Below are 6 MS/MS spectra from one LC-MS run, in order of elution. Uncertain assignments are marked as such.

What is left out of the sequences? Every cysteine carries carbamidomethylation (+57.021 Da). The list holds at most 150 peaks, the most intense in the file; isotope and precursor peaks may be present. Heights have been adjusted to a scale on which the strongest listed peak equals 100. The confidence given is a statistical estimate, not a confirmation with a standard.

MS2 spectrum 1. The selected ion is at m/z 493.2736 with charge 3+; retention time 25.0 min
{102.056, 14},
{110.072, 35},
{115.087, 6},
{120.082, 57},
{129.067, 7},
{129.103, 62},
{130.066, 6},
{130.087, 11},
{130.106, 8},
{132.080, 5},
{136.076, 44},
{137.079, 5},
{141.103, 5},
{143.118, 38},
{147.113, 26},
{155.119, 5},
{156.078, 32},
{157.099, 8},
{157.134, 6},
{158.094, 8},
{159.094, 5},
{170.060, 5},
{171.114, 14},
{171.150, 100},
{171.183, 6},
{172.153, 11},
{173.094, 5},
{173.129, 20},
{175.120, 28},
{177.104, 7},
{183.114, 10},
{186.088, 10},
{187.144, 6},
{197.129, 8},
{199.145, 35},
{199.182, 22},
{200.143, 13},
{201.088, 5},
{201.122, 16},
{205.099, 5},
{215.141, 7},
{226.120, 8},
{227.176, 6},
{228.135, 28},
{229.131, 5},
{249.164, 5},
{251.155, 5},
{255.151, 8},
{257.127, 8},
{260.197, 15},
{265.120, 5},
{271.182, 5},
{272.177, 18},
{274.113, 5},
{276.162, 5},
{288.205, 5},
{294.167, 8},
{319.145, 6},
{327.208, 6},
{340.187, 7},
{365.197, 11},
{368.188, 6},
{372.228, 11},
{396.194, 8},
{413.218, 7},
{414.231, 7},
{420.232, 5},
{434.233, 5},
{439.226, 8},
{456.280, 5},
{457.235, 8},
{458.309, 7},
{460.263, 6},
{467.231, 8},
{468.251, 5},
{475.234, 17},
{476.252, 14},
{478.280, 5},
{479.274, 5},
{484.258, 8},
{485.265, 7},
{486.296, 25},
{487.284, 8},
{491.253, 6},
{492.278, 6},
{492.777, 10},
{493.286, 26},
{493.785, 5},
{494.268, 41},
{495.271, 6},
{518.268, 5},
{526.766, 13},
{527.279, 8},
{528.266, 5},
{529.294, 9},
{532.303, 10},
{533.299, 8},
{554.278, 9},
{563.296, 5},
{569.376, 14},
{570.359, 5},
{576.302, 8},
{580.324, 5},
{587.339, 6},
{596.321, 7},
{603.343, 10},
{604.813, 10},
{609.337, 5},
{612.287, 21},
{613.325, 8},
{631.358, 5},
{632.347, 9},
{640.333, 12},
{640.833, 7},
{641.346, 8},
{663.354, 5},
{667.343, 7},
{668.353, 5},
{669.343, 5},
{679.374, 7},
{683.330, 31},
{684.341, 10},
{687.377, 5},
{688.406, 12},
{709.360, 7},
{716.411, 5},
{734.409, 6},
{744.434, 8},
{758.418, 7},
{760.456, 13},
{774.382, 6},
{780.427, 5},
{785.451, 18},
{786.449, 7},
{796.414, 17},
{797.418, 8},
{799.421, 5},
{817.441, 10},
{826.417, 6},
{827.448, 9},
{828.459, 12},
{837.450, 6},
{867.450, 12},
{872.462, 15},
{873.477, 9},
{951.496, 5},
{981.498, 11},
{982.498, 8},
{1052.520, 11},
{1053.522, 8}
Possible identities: {"VVAGVANALAHK[Formyl]YH": 0.90}
Mods: formylation on K12
Chemical formula: C67H104N20O18
Error: +10.3 ppm
Share of listed intensity explained: 31%
What each peak is: a2 at 171.150, imm Y at 136.076, imm H at 110.072, b2 at 199.145, y1 at 156.078, y5 at 683.330, VAG internal at 228.135, y4 at 612.287, y6 at 796.414, y3 at 475.234, y9^2 at 526.766, y7 at 867.450, y12^2 at 640.333, AHK[Formyl] internal at 365.197, y8 at 981.498, y9 at 1052.520, a2 iso1 at 172.153, y11^2 at 604.813, y6 iso1 at 797.418, y10^2 at 576.302, y8 iso1 at 982.498, y9 iso1 at 1053.522, ANA internal at 257.127, y12^2 iso1 at 640.833, y8^2 at 491.253, b4 at 327.208, y2 at 319.145, imm Y iso1 at 137.079, b12^2 at 580.324, y7^2 at 434.233, LAHK[Formyl] internal at 478.280

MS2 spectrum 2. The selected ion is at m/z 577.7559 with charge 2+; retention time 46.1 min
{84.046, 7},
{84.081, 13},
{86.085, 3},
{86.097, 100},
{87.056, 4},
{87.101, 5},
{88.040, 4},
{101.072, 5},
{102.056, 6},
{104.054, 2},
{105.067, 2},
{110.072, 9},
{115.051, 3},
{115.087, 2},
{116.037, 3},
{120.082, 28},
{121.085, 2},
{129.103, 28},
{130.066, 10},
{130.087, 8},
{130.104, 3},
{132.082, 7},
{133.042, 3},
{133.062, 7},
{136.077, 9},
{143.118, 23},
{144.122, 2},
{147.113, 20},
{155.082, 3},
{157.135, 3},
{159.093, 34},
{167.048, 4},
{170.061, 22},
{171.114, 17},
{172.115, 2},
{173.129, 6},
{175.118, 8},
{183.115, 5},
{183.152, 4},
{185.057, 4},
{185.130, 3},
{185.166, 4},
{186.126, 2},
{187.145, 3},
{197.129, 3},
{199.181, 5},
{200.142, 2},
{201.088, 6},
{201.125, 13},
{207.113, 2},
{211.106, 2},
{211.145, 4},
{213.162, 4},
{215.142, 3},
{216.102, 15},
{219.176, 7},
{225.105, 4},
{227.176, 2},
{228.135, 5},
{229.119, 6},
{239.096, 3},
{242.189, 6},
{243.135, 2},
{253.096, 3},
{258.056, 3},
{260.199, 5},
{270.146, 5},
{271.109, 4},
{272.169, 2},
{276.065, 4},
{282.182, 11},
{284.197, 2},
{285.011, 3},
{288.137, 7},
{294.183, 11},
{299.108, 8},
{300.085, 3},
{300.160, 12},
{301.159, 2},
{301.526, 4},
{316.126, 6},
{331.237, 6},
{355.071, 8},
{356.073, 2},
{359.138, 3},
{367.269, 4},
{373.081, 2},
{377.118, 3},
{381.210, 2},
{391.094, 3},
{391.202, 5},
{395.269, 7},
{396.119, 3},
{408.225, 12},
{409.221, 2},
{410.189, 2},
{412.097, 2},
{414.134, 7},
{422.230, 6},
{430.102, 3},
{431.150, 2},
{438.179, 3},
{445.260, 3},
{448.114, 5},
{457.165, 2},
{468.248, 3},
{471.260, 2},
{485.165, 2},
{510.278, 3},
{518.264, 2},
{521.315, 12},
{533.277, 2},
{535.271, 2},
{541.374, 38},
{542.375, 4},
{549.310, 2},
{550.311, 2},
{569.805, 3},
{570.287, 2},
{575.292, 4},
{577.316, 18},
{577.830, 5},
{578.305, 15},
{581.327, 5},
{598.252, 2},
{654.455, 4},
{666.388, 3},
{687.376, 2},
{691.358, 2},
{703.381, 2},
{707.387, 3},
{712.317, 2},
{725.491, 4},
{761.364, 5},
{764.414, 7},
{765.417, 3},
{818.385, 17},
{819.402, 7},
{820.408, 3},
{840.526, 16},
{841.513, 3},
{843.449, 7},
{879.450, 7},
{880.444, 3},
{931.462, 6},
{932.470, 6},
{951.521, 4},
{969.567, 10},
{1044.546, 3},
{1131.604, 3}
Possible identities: {"[Formyl]-SCDGWLNFK": 0.90}
Mods: formylation on the N-terminus
Chemical formula: C51H71N13O16S
Error: +9.5 ppm
Share of listed intensity explained: 34%
What each peak is: imm L/I at 86.097, imm W at 159.093, y1-H2O at 129.103, imm F at 120.082, y1 at 147.113, imm K-NH3 at 84.081, y3 at 408.225, y4 at 521.315, y2 at 294.183, y1-NH3 at 130.087, y6 at 764.414, y7 at 879.450, imm L/I iso1 at 87.101, y3-NH3 at 391.202, b4 at 448.114, a1 at 88.040, b2 at 276.065, imm N at 87.056, b4-H2O at 430.102, y6 iso1 at 765.417, y5 at 707.387, DGW internal at 359.138, b3 at 391.094, b2-H2O at 258.056, b1 at 116.037, imm C(cam) at 133.042, b3-H2O at 373.081, imm F iso1 at 121.085

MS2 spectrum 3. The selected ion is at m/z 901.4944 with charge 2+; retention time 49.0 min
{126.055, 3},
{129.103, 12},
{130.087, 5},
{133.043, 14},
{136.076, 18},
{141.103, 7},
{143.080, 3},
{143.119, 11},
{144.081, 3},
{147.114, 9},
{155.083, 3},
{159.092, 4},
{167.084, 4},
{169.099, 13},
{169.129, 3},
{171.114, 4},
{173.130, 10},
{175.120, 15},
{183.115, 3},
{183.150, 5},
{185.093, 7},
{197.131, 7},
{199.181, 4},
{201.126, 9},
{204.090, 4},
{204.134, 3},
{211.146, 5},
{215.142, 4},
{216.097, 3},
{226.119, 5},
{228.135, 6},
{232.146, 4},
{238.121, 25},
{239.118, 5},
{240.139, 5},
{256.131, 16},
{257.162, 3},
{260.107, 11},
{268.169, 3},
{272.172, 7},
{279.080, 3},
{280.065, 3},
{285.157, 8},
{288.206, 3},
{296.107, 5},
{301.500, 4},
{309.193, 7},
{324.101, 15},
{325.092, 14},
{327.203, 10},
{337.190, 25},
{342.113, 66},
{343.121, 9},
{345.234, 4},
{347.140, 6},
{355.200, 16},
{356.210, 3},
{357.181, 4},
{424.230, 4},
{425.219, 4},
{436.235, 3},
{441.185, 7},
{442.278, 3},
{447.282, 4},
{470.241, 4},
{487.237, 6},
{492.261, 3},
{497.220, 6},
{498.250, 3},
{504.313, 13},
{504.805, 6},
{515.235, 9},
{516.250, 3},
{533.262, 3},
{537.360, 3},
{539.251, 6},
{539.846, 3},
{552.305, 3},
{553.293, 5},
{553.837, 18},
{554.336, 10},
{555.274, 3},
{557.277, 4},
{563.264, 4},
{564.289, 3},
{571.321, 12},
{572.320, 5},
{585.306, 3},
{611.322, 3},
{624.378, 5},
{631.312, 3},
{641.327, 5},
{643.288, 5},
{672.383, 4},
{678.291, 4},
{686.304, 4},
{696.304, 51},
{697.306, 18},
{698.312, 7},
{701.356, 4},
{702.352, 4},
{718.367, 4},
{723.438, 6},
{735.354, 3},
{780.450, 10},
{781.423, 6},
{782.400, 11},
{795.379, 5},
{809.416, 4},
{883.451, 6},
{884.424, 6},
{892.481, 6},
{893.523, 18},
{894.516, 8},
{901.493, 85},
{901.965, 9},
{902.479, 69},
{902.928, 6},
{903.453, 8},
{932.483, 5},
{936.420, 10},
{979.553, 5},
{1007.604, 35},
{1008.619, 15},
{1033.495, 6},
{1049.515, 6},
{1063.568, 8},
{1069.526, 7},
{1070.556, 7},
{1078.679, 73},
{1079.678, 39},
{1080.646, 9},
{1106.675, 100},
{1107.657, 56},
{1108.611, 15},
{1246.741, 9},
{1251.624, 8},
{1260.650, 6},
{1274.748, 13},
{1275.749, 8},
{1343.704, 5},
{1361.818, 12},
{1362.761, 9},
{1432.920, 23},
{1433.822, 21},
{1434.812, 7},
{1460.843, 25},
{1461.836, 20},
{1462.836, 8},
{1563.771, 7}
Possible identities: {"RPLVASVGLNVPASVCY": 0.99}
Mods: only the fixed ones
Chemical formula: C80H132N22O23S
Error: +10.3 ppm
Share of listed intensity explained: 48%
Specificity: one end was not made by the enzyme
What each peak is: b11 at 1106.675, parent^2 at 901.493, a11 at 1078.679, y2 at 342.113, y6 at 696.304, a11 iso1 at 1079.678, b10 at 1007.604, PAS-H2O internal at 238.121, b15 at 1460.843, b15 iso1 at 1461.836, y6 iso1 at 697.306, imm Y at 136.076, b11^2 at 553.837, PAS internal at 256.131, VPAS internal at 355.200, y2-H2O at 324.101, imm C(cam) at 133.043, b13 at 1274.748, b10^2 at 504.313, b14 at 1361.818, b11^2 iso1 at 554.336, LNV internal at 327.203, GLN internal at 285.157, b15 iso2 at 1462.836, b13 iso1 at 1275.749, y6 iso2 at 698.312, y3 at 441.185, SVC internal at 347.140, parent-H2O^2 at 892.481, b7 at 723.438, y7 at 795.379, b6 at 624.378, b9^2 at 447.282, b14-H2O^2 at 672.383, y6-H2O at 678.291, b5 at 537.360

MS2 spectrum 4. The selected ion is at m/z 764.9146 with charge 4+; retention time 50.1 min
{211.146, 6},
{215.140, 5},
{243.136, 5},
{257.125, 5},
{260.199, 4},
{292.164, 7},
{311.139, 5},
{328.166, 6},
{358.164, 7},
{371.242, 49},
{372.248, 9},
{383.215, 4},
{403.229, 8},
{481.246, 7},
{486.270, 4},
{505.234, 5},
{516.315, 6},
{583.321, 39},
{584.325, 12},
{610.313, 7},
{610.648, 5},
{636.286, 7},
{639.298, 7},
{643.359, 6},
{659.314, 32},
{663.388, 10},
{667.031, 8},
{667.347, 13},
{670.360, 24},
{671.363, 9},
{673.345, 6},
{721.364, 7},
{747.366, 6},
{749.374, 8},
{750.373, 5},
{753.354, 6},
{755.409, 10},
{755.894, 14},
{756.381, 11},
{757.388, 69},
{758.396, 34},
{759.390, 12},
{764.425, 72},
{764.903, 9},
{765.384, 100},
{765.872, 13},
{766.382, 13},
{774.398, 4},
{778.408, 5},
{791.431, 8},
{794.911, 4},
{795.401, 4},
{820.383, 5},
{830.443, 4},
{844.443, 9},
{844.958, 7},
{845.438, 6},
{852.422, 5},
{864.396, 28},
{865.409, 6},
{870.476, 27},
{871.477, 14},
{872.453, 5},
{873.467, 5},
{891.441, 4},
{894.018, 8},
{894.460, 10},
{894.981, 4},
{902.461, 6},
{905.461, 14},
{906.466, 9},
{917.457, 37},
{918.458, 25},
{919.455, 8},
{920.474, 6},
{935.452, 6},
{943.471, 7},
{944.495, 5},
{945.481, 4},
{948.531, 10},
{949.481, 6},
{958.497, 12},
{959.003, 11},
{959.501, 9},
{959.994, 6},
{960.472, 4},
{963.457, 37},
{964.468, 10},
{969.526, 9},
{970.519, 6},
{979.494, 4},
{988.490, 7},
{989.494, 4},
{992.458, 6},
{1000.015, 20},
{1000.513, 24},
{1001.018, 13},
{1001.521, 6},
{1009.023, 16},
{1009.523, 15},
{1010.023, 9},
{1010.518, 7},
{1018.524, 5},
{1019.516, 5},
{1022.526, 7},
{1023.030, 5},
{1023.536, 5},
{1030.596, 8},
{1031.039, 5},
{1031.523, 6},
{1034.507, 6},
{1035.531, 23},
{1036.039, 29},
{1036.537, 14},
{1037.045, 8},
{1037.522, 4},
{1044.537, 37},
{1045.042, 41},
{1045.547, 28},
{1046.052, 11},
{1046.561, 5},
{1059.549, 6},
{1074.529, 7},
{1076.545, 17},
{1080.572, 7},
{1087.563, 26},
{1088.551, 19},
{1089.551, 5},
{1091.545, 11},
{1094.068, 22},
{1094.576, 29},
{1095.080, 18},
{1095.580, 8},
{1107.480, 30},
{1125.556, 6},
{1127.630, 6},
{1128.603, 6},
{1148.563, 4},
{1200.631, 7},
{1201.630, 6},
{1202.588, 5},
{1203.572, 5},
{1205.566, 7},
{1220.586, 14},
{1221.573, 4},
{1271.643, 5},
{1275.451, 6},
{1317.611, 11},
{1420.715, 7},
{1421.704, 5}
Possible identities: {"IGPSEVENALMK[Methyl]HPAVVETAVISSPDPVR": 0.20, "IGPSE[Methyl]VENALMKHPAVVETAVISSPDPVR": 0.10, "IGPSEVE[Methyl]NALMKHPAVVETAVISSPDPVR": 0.10}
The fragments leave the site open.
What each peak is (top candidate): y7 at 757.388, y3 at 371.242, b20^2 iso1 at 1045.042, y5 at 583.321, b20^2 at 1044.537, y7 iso1 at 758.396, b21^2 iso1 at 1094.576, b20-H2O^2 iso1 at 1036.039, b20^2 iso2 at 1045.547, y8 at 870.476, y6 at 670.360, b19-H2O^2 iso1 at 1000.513, b20-H2O^2 at 1035.531, b21^2 at 1094.068, b19-H2O^2 at 1000.015, b21^2 iso2 at 1095.080, b19^2 at 1009.023, b19^2 iso1 at 1009.523, b20-H2O^2 iso2 at 1036.537, y8 iso1 at 871.477, b19-H2O^2 iso2 at 1001.018, b14^2 at 759.390, b18^2 at 958.497, y5 iso1 at 584.325, b20^2 iso3 at 1046.052, b18^2 iso1 at 959.003, b19^2 iso2 at 1010.023, parent^4 at 764.903, b18^2 iso2 at 959.501, y3 iso1 at 372.248, b16^2 at 844.443, y6 iso1 at 671.363, y9 at 969.526, b21^2 iso3 at 1095.580, b20-H2O^2 iso3 at 1037.045, y5^2 at 292.164, b19^2 iso3 at 1010.518, b13 at 1420.715, b18-H2O^2 at 949.481, b18^2 iso3 at 959.994, b19-H2O^2 iso3 at 1001.521, b15^2 at 794.911, y4 at 486.270

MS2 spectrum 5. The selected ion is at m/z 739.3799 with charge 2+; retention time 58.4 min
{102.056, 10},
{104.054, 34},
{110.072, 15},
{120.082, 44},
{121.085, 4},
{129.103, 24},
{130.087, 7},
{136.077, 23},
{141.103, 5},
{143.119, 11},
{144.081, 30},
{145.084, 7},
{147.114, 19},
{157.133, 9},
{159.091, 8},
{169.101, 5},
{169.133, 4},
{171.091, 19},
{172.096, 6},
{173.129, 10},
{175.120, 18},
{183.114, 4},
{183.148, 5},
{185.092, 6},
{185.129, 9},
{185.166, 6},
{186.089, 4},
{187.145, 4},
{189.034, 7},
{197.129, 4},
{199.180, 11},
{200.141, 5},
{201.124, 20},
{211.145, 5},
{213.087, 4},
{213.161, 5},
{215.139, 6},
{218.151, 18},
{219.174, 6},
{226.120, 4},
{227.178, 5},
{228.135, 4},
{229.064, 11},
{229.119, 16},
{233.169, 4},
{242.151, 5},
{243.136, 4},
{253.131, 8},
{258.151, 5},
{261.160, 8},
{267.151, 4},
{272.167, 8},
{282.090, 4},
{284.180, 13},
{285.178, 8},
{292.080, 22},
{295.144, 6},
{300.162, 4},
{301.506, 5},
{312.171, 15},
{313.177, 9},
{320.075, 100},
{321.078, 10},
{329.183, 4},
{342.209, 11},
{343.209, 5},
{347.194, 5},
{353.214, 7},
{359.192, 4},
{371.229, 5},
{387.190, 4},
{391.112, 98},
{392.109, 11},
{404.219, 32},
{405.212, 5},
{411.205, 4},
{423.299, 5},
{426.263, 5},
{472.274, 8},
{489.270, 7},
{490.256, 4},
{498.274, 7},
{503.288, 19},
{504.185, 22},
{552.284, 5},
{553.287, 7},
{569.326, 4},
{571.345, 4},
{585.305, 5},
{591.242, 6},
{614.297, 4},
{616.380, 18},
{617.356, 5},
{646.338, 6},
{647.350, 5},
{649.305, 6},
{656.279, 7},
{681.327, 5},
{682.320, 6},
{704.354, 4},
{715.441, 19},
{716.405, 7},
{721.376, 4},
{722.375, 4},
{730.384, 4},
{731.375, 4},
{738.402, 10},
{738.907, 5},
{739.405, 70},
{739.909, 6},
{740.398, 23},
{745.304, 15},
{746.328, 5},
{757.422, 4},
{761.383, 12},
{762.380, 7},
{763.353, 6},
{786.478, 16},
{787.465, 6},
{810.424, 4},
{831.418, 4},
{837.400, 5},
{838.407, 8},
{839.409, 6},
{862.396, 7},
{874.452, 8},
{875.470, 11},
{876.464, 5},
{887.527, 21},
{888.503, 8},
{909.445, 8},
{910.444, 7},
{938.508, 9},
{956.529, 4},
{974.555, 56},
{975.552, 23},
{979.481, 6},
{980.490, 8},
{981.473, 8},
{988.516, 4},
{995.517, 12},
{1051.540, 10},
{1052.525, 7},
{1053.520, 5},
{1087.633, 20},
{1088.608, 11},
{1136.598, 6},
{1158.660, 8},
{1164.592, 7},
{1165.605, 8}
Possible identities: {"[Formyl]-CMALSTAVLVGEAK": 0.90}
Mods: formylation on the N-terminus
Chemical formula: C62H108N16O21S2
Error: +9.2 ppm
Share of listed intensity explained: 42%
Organism: Homo sapiens
What each peak is: b2 at 320.075, b3 at 391.112, y10 at 974.555, imm M at 104.054, y4 at 404.219, y1-H2O at 129.103, y10 iso1 at 975.552, a2 at 292.080, y9 at 887.527, y11 at 1087.633, y2-NH3 at 201.124, y5 at 503.288, y7 at 715.441, y1 at 147.114, y2 at 218.151, y6 at 616.380, y8 at 786.478, b7-H2O at 745.304, imm E at 102.056, b2 iso1 at 321.078, AL internal at 185.129, AL-CO internal at 157.133, y12 at 1158.660, y1-NH3 at 130.087, b8 at 862.396, b1 at 189.034, VL-CO internal at 185.166, y2-H2O at 200.141, y3 at 347.194, VL internal at 213.161, parent-H2O^2 at 730.384, y3-H2O at 329.183, STAV internal at 359.192, y10-H2O at 956.529, y4-NH3 at 387.190

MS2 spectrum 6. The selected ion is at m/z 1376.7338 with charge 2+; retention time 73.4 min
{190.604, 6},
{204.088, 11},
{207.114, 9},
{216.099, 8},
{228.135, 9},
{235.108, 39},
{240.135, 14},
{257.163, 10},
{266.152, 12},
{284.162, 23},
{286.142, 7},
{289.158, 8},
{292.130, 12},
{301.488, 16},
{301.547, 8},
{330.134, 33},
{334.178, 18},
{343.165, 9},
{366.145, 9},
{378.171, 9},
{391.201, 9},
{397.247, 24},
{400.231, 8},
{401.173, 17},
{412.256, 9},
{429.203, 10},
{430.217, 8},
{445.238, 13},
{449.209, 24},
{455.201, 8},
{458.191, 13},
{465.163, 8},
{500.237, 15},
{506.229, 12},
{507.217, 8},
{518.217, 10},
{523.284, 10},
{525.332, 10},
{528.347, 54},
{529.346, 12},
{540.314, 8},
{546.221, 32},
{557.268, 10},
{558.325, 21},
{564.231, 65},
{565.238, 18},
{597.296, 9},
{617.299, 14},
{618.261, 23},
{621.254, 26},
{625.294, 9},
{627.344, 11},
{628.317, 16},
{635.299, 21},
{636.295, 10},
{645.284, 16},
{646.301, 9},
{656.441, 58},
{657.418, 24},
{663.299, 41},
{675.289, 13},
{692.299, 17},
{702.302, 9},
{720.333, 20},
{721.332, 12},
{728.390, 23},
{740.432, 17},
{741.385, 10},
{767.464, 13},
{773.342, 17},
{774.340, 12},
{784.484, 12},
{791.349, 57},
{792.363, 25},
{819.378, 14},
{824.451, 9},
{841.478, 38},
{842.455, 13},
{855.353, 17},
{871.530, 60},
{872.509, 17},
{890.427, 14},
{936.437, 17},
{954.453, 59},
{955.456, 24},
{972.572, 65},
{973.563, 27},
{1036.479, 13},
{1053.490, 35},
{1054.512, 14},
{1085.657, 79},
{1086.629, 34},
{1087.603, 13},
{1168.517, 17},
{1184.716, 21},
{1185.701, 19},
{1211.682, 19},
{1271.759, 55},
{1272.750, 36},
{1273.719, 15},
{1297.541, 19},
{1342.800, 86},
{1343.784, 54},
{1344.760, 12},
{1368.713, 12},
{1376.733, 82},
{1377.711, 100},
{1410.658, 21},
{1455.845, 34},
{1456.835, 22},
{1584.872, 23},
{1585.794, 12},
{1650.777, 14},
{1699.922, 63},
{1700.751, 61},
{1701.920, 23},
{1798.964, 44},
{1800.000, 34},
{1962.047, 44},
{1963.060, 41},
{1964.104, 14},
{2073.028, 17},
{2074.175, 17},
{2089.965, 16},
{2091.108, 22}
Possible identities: {"YAVDDVQYVDEIASVLTSQKPSVLL": 0.98}
Mods: none
Chemical formula: C124H198N28O42
Error: +11.3 ppm
Share of listed intensity explained: 46%
Organism: Homo sapiens
Specificity: one end was not made by the enzyme
What each peak is: y13 at 1342.800, y10 at 1085.657, b5 at 564.231, y9 at 972.572, y16 at 1699.922, y8 at 871.530, y6 at 656.441, b7 at 791.349, y12 at 1271.759, y5 at 528.347, y18 at 1962.047, y18 iso1 at 1963.060, b6 at 663.299, b2 at 235.108, y16-H2O^2 at 841.478, b9 at 1053.490, b5-H2O at 546.221, PSVL internal at 397.247, b4 at 449.209, PSV internal at 284.162, y11 at 1184.716, b12 at 1410.658, b11 at 1297.541, b5 iso1 at 565.238, b3 at 334.178, b10 at 1168.517, b7-H2O at 773.342, b6-H2O at 645.284, b15-NH3 at 1650.777, TSQK internal at 445.238, y7-NH3 at 767.464, DDVQ internal at 458.191, b9-NH3 at 1036.479, y7 at 784.484, PSV-H2O internal at 266.152, DVQY internal at 506.229, y5 iso1 at 529.346, b7-H2O iso1 at 774.340, QY internal at 292.130, QK internal at 257.163, a2 at 207.114, VQY internal at 391.201, VQ internal at 228.135, KPSV internal at 412.256, SQ internal at 216.099, AVD internal at 286.142

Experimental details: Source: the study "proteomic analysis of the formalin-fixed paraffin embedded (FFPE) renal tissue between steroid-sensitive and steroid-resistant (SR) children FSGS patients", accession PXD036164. The sample was prepared from Homo sapiens. Pediatric focal segmental glomerulosclerosis patients were compared by steroid response to find proteins and pathways linked to steroid resistance. Formalin-fixed paraffin-embedded renal biopsies from steroid-sensitive and steroid-resistant patients were profiled by label-free LC-MS/MS proteomics. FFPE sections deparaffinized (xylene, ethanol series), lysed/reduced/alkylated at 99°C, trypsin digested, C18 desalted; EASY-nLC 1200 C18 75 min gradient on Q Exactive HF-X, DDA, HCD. Conditions of this sample: material: kidney biopsy, formalin-fixed paraffin-embedded; clinical group: focal segmental glomerulosclerosis (children). Digestion of the proteins employed trypsin. The fragmentation method was HCD.